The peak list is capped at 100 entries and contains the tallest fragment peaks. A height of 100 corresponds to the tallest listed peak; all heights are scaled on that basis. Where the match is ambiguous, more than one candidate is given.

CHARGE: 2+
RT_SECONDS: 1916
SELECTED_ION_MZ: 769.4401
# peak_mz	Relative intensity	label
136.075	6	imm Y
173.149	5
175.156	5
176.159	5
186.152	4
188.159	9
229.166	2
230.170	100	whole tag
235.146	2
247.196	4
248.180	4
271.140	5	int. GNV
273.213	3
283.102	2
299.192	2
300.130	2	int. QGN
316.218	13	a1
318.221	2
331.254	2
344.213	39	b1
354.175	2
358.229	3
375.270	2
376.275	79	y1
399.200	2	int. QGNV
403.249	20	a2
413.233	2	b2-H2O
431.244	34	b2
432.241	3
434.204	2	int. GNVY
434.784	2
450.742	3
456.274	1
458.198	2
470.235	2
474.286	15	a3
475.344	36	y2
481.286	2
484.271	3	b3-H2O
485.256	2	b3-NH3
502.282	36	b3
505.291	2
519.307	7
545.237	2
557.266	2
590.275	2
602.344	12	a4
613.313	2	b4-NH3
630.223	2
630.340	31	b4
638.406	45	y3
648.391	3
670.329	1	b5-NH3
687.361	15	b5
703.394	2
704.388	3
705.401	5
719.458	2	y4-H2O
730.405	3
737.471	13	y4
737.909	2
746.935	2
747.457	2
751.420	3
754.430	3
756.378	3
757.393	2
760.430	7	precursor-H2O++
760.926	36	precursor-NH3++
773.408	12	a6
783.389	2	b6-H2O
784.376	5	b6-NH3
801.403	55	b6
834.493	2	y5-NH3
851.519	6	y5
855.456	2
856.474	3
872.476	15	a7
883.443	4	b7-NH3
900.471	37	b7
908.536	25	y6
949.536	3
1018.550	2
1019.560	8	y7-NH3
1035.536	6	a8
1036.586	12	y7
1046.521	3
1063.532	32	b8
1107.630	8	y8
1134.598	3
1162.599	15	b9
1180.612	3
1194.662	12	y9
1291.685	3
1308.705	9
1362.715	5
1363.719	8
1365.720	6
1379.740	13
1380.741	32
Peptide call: [TMT6plex]-NSAQGNVYVK[TMT6plex]
Conf.: 0.99
Mods: a TMT 6/10/11-plex tag on the N-terminus and a TMT 6/10/11-plex tag on K10
Molecular formula: C62[13C]8H114N16[15N]2O20
Theoretical neutral mass: 1536.8666 Da
Neutral mass: 1536.866 Da
Order not shown by the fragments: none

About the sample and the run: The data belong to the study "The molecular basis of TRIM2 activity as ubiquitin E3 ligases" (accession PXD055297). Species in the dataset: Homo sapiens and Mus musculus. Sample conditions: method: TMT isobaric labelling, high pH reversed-phase fractionation, nanoLC-MS/MS DDA; fraction: fraction 11. The digest was prepared with trypsin. Dissociation method: HCD.